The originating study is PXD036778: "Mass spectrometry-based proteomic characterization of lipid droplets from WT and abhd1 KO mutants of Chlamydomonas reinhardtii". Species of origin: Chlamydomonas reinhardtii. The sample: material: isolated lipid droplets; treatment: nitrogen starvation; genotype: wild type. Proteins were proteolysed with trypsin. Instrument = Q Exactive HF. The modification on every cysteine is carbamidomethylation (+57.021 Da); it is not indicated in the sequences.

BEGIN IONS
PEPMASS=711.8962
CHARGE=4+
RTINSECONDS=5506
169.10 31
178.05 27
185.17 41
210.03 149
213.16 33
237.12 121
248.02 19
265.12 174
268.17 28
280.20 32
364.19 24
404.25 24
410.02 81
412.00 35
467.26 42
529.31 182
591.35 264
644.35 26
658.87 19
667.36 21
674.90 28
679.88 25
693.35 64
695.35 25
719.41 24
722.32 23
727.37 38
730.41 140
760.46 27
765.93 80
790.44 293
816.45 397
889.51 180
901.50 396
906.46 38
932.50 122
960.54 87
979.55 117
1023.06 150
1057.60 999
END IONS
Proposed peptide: LVINSTTASGVGITATAVQKGDKLDASVK
Confidence: 90%
Formula: C122H214N34O43; Calculated mass: 2843.5604 Da; Mass error: -1.7 ppm; Intensity explained: 34%; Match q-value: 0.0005; Source protein: Uncharacterized protein (CHLRE_01g013700v5, A8HPF4); Location: 33-61; Species: Chlamydomonas reinhardtii; Observed mass: 2843.556 Da; Residues whose order the peaks leave open: L1-V2, I3-A8, G10-V11, G12-I13, A17-K20, G21-D22, K23-D25, A26-K29
Peak identities: 185.17 -> a2, 213.16 -> b2, 404.25 -> y4, 679.88 -> y13(2+), 730.41 -> y14(2+), 760.46 -> y7, 765.93 -> y15(2+), 816.45 -> y16(2+), 901.50 -> y18(2+), 932.50 -> y9, 979.55 -> y20(2+), 1023.06 -> y21(2+)
Probable second peptide in the scan: TYVPAVAQPYIAK (2+, m/z 710.89): 265.12 -> b2, 364.19 -> b3, 591.35 -> y5, 719.41 -> y6, 790.44 -> y7, 889.51 -> y8, 1057.60 -> y10